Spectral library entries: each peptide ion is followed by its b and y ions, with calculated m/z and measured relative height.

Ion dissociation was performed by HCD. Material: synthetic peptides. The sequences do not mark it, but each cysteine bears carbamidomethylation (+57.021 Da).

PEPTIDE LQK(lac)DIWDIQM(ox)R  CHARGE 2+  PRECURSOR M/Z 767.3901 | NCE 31
pic 175.119 / 92 <y1>
pic 242.150 / 100 <b2>
pic 322.154 / 25 <y2>
pic 442.266 / 66 <b3>
pic 450.213 / 46 <y3>
pic 486.245 / 2 <b7++>
pic 489.247 / 7 <y7++>
pic 557.293 / 45 <b4>
pic 563.297 / 25 <y4>
pic 646.819 / 17 <y9++>
pic 670.377 / 6 <b5>
pic 678.324 / 21 <y5>
pic 864.403 / 64 <y6>
pic 971.483 / 10 <b7>
pic 977.487 / 13 <y7>
pic 1092.514 / 9 <y8>

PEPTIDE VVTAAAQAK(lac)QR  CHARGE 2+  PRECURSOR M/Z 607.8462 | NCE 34
pic 175.119 / 10 <y1>
pic 199.144 / 33 <b2>
pic 300.192 / 12 <b3>
pic 303.178 / 7 <y2>
pic 351.698 / 2 <y5++>
pic 371.229 / 4 <b4>
pic 387.217 / 2 <y6++>
pic 422.735 / 1 <y7++>
pic 442.266 / 3 <b5>
pic 458.254 / 1 <y8++>
pic 503.294 / 15 <y3>
pic 508.778 / 1 <y9++>
pic 513.303 / 2 <b6>
pic 574.331 / 32 <y4>
pic 702.389 / 38 <y5>
pic 773.426 / 67 <y6>
pic 844.464 / 64 <y7>
pic 915.501 / 41 <y8>
pic 1016.548 / 100 <y9>
pic 1115.617 / 4 <y10>

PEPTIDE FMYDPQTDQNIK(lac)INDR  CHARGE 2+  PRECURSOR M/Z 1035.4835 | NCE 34
pic 175.119 / 100 <y1>
pic 279.116 / 43 <b2>
pic 290.146 / 12 <y2>
pic 404.189 / 57 <y3>
pic 517.273 / 37 <y4>
pic 557.206 / 9 <b4>
pic 654.259 / 10 <b5>
pic 717.389 / 42 <y5>
pic 757.384 / 18 <y12++>
pic 830.473 / 13 <y6>
pic 944.516 / 21 <y7>
pic 1072.575 / 26 <y8>
pic 1187.601 / 22 <y9>
pic 1288.649 / 31 <y10>
pic 1416.708 / 9 <y11>
pic 1513.760 / 33 <y12>
pic 1628.787 / 7 <y13>

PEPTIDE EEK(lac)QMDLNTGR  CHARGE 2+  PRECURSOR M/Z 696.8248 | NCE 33
pic 175.119 / 20 <y1>
pic 232.140 / 16 <y2>
pic 259.092 / 5 <b2>
pic 333.188 / 17 <y3>
pic 447.231 / 33 <y4>
pic 459.209 / 13 <b3>
pic 560.315 / 51 <y5>
pic 567.782 / 5 <y9++>
pic 675.342 / 61 <y6>
pic 806.383 / 100 <y7>
pic 934.441 / 71 <y8>
pic 1134.557 / 20 <y9>

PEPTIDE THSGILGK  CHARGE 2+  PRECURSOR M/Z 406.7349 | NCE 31
pic 147.113 / 100 <y1>
pic 204.134 / 39 <y2>
pic 239.114 / 57 <b2>
pic 244.166 / 11 <y5++>
pic 317.218 / 21 <y3>
pic 326.146 / 16 <b3>
pic 333.682 / 1 <b7++>
pic 356.211 / 36 <y7++>
pic 383.167 / 9 <b4>
pic 430.302 / 1 <y4>
pic 487.324 / 6 <y5>
pic 496.251 / 12 <b5>
pic 574.356 / 43 <y6>
pic 609.336 / 8 <b6>
pic 666.357 / 3 <b7>